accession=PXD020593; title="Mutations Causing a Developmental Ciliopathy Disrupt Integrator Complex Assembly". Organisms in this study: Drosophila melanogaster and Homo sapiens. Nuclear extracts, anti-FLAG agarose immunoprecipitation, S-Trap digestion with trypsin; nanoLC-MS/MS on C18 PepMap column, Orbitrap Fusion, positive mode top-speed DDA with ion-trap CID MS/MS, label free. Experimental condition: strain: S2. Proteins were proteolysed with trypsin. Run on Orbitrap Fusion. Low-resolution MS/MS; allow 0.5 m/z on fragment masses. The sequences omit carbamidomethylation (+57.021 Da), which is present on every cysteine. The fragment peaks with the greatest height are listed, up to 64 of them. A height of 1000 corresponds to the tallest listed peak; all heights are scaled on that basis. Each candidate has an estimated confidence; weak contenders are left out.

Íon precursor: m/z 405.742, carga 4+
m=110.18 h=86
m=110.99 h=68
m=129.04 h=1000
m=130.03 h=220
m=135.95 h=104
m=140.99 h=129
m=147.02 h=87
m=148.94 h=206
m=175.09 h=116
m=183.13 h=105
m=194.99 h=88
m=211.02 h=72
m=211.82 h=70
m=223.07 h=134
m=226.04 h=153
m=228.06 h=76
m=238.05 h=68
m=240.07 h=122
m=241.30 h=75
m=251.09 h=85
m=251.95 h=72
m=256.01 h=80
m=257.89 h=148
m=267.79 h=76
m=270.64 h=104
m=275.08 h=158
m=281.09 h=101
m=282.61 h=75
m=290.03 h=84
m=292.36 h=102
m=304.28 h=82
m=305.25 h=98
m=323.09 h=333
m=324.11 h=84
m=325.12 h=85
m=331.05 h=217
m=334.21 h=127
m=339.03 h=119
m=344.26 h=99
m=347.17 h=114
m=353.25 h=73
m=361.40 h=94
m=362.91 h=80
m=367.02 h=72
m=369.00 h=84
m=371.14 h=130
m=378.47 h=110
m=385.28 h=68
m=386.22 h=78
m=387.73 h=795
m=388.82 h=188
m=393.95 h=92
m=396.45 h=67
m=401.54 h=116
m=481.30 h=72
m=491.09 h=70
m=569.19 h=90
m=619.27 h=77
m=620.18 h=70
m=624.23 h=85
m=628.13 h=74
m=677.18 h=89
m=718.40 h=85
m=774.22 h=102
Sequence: KVKPPKPAPGTDEKK [0.90]
Intensity explained: 30%
Bond coverage: 5 of 14
Taxon: Drosophila melanogaster
Order not fixed by the main ion series: K1-V2, K3-A8, G10-E13
Fragment assignments: 129.04 y1-H2O; 147.02 y1; 228.06 b2; 275.08 y2; 386.22 y3-H2O; 387.73 y7++; 401.54 precursor-H2O++++; 677.18 y6; 774.22 y7